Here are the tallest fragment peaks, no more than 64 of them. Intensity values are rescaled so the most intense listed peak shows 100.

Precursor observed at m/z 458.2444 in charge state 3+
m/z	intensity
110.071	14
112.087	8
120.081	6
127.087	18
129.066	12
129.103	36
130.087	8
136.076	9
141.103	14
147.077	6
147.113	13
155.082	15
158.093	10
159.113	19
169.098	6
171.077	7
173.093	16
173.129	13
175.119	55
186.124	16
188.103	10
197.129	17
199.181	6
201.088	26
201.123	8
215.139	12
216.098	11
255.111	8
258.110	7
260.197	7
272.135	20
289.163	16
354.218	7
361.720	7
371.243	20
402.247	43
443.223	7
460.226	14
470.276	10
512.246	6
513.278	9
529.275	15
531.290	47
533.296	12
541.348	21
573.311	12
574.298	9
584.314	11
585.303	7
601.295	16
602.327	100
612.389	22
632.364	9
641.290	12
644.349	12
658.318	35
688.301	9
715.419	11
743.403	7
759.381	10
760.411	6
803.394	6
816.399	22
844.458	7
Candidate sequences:
#1 NTK(+57.02)QEIAEINR, probability 70%
Observed mass: 1371.711 Da
Explained peaks: y_1 (175.119), y_2 (289.163), y_3 (402.247), y_4 (531.290), y_5 (602.327), y_6 (715.419), y_7 (844.458), b_2 (216.098), b_4 (529.275), b_5 (658.318), y_1-NH3 (158.093), y_2-NH3 (272.135), y_4-H2O (513.278), y_5-H2O (584.314), y_5-NH3 (585.303), b_4-NH3 (512.246), b_5-NH3 (641.290), a_2 (188.103), AE-CO internal (173.093), AE internal (201.088), QE internal (258.110), K(+57.02)QE internal (443.223), immonium R-NH3 (112.087)

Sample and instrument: The sample originates from Homo sapiens. Protease used: trypsin. These spectra were measured on Q Exactive HF.